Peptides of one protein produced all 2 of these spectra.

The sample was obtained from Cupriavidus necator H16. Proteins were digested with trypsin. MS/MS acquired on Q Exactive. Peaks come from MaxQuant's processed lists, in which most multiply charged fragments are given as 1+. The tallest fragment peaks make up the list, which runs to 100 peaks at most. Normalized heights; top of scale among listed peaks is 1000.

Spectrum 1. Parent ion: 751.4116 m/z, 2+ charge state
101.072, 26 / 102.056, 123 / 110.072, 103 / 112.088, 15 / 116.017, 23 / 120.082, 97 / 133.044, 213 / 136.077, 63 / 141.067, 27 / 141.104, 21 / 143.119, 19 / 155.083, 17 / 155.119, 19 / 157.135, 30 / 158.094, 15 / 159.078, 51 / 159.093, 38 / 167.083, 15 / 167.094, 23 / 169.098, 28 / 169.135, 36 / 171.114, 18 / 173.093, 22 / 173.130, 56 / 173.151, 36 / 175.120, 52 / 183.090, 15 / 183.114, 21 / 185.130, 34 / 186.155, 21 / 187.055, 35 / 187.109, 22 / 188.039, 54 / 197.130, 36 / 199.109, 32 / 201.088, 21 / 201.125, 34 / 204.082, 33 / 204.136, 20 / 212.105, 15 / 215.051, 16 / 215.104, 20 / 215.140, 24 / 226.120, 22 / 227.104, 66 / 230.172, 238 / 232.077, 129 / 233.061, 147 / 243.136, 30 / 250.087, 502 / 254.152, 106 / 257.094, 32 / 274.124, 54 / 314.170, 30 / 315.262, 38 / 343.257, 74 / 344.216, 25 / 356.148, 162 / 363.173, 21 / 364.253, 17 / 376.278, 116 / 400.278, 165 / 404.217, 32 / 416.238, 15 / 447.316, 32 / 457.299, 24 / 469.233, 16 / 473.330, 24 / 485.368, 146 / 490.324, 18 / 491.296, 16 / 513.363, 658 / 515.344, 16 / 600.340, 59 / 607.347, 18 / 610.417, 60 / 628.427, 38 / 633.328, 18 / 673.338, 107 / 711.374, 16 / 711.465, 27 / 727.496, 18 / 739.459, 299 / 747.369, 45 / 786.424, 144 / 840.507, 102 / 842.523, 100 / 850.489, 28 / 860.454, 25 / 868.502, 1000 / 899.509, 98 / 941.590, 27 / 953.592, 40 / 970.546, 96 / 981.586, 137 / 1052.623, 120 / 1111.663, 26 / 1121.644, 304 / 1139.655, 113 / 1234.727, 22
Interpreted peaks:
m/z 250.09: y2 +C[Carbamidomethyl]A
m/z 363.17: y3 +I
m/z 343.26: b1 +[TMT6plex]-L
m/z 400.28: b2 +G
m/z 513.36: b3 +L
m/z 610.42: b4 +P
m/z 739.46: b5 +E
m/z 868.50: b6 +E
m/z 981.59: b7 +I
m/z 1052.62: b8 +A
m/z 1139.66: b9 +S
m/z 232.08: y2-H2O
m/z 850.49: b6-H2O
m/z 1121.64: b9-H2O
m/z 1234.73: b10-H2O
m/z 315.26: a1
m/z 485.37: a3
m/z 711.47: a5
m/z 840.51: a6
m/z 953.59: a7
m/z 1111.66: a9
m/z 141.07: internal AS-H2O
m/z 143.12: internal GL-CO
m/z 157.14: internal IA-CO
m/z 159.08: internal AS
m/z 171.11: internal GL
m/z 173.13: internal SI-CO
m/z 183.11: internal SI-H2O
m/z 185.13: internal IA
m/z 199.11: internal PE-CO
m/z 201.13: internal SI
m/z 215.14: internal EI-CO
m/z 227.10: internal PE
m/z 243.14: internal EI
m/z 274.12: internal IC[Carbamidomethyl]
m/z 314.17: internal EIA
m/z 356.15: internal PEE
m/z 469.23: internal LPEE
m/z 102.06: imm(E)
m/z 133.04: imm(C(cam))
m/z 230.17: cleaved tag
Candidate sequences:
#1 [TMT6plex]-LGLPEEIASIC[Carbamidomethyl]A (confidence 99%)

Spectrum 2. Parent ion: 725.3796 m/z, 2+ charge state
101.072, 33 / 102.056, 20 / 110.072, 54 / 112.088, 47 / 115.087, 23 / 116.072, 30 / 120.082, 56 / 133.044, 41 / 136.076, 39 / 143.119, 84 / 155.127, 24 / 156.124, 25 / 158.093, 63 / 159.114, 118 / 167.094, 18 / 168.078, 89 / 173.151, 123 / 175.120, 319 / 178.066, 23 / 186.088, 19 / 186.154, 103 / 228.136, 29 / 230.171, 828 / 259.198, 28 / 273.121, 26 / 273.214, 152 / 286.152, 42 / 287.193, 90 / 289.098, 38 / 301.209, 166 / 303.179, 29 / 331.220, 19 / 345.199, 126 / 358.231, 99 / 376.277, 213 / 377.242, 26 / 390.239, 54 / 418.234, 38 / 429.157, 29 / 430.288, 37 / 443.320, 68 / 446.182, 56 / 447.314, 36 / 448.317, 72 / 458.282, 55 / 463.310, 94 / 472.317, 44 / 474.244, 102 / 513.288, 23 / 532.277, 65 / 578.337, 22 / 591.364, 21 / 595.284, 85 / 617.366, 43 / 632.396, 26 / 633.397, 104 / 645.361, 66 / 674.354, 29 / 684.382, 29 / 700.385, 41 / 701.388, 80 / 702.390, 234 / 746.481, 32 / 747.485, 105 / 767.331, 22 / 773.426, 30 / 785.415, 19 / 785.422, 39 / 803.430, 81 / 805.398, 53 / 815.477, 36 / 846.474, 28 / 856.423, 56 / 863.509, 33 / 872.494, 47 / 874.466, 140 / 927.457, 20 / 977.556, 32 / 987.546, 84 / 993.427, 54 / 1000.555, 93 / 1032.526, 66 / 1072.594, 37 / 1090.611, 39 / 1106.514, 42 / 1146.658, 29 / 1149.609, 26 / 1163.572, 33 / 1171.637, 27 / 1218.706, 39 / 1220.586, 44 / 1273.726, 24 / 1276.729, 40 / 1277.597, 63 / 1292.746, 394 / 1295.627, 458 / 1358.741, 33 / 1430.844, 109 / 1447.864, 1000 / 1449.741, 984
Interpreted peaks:
m/z 175.12: y1 +R
m/z 303.18: y2 +Q
m/z 805.40: y7
m/z 1032.53: y10 +GGI
m/z 1163.57: y11 +M
m/z 287.19: b1 +[TMT6plex]-G
m/z 418.23: b2 +M
m/z 532.28: b4 +GG
m/z 645.36: b5 +I
m/z 702.39: b6 +G
m/z 803.43: b7 +T
m/z 874.47: b8 +A
m/z 987.55: b9 +I
m/z 158.09: y1-NH3
m/z 286.15: y2-NH3
m/z 446.18: y3-NH3
m/z 785.42: b7-H2O
m/z 259.20: a1
m/z 390.24: a2
m/z 617.37: a5
m/z 846.47: a8
m/z 101.07: imm(Q)
m/z 112.09: imm(R-NH3)
m/z 133.04: imm(C(cam))
m/z 230.17: cleaved tag
Candidate sequences:
#1 [TMT6plex]-GMGGIGTAIC[Carbamidomethyl]QR (confidence 99%)

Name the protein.
Acetoacetyl-CoA reductase (phaB, P14697).

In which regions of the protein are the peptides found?
GMGGIGTAICQR (11-22), LGLPEEIASICA (211-222).

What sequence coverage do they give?
covered=24; length=246 residues; coverage=10%